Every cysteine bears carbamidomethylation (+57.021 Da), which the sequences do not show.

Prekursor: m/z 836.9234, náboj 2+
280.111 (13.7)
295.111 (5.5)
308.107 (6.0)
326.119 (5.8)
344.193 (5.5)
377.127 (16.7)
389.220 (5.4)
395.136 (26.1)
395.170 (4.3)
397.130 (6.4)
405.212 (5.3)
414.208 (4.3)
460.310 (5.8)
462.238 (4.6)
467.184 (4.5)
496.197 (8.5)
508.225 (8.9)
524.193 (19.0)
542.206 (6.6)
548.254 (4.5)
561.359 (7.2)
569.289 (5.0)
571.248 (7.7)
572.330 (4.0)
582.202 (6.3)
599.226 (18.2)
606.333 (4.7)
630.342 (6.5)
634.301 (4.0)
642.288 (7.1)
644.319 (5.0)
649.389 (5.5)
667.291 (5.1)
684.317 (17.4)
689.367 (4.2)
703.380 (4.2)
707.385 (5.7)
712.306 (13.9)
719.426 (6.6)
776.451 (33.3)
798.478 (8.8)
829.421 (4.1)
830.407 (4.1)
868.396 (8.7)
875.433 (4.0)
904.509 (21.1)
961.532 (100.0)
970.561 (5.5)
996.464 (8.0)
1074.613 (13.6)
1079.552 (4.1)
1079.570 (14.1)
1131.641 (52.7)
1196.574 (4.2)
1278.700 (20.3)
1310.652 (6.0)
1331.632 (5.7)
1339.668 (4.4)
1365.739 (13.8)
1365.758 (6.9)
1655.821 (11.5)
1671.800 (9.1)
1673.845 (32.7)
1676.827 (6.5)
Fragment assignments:
ion	m/z
y4	460.310
y5	561.359
y7	719.426
y8	776.451
y9	904.509
y10	961.532
y11	1074.613
y12	1131.641
y13	1278.700
y14	1365.739
b2	308.107
b3	395.136
b4	542.206
b5	599.226
b6	712.306
b3-H2O	377.127
b4-H2O	524.193
a2	280.111
a6	684.317
internal-SFGI	405.212
First choice: CFSFGIGQGASTSLIK [0.99]
Elemental formula: C74H117N19O23S | Theoretical neutral mass: 1671.8290 Da | Precursor error: +1.9 ppm | Bonds covered: 10 of 15 | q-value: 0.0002 | Protein's organism: Mus musculus | Observed mass: 1671.832 Da

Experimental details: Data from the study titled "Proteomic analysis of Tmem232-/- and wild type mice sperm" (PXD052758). The sample under study is from Mus musculus. Sample details: material: sperm from caudal epididymis; time: 8 weeks old; multiplexed genotypes: Tmem232 knockout and wild type. The protease here was trypsin. Acquisition was done on timsTOF Pro. Peaks come from MaxQuant's processed lists, in which most multiply charged fragments are given as 1+.